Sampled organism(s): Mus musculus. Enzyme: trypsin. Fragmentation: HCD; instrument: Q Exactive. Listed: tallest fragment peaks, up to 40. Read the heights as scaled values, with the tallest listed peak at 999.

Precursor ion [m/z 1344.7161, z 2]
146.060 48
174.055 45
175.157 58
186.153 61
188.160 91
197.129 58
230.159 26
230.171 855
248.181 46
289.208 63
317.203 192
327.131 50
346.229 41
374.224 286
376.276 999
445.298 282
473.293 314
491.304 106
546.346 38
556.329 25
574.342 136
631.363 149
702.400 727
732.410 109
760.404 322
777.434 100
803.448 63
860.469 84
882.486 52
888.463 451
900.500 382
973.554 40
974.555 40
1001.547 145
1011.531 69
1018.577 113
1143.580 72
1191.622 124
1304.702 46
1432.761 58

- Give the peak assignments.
  376.276 y(1), 491.304 y(2), 702.400 y(4), 803.448 y(5), 900.500 y(6), 1143.580 y(8), 317.203 b(1), 374.224 b(2), 473.293 b(3), 574.342 b(4), 631.363 b(5), 760.404 b(6), 888.463 b(7), 1001.547 b(8), 1191.622 b(9), 1304.702 b(10), 1432.761 b(11), 882.486 y(6)-H2O, 1011.531 y(7)-H2O, 556.329 b(4)-H2O, 289.208 a(1), 346.229 a(2), 445.298 a(3), 546.346 a(4), 732.410 a(6), 860.469 a(7), 973.554 a(8), 327.131 internal-PND, 230.171 intact tag, 974.555 a(8) isotope

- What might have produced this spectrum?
  (tmt)-SGVTGEQIW(kyn)LQINEPTPNDK(tmt), probability 90%

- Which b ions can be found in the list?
  b1, b2, b3, b4, b5, b6, b7, b8, b9, b10 and b11.